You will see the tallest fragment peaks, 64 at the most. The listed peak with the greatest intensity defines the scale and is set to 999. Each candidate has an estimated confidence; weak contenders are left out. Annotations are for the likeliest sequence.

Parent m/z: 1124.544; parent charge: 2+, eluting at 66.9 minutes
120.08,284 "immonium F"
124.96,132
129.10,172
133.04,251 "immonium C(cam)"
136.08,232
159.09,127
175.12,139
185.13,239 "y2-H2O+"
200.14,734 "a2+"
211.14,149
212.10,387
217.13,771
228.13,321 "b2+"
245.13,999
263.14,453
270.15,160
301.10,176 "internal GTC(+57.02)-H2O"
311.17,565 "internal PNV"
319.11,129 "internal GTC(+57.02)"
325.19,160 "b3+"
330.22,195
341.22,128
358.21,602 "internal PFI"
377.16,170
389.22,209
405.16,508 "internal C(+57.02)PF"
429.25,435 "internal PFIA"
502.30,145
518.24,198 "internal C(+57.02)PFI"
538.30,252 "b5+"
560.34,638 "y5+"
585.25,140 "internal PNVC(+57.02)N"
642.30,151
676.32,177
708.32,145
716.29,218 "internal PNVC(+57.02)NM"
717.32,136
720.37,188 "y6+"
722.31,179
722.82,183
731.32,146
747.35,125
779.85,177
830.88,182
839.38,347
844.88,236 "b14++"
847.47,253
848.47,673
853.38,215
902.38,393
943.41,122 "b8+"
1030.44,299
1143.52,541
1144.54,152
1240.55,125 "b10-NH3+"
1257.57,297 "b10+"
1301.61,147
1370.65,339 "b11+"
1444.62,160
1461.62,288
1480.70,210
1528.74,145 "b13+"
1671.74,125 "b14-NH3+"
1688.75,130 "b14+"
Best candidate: NLPNVC(+57.02)NMK(+58.01)QIGTC(+57.02)PFIAI
Conf.: low

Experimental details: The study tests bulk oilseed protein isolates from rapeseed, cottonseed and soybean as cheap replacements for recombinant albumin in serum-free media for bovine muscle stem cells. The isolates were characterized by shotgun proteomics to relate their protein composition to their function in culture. Recorded for this sample: organism: Brassica napus; material: rapeseed protein isolate; extract: alkaline extraction, acid precipitation, soluble at pH 7.2, ultrafiltration 3 kDa. The enzyme used for digestion was trypsin. Instrument used: Orbitrap Exploris 480. Fragmentation used: HCD.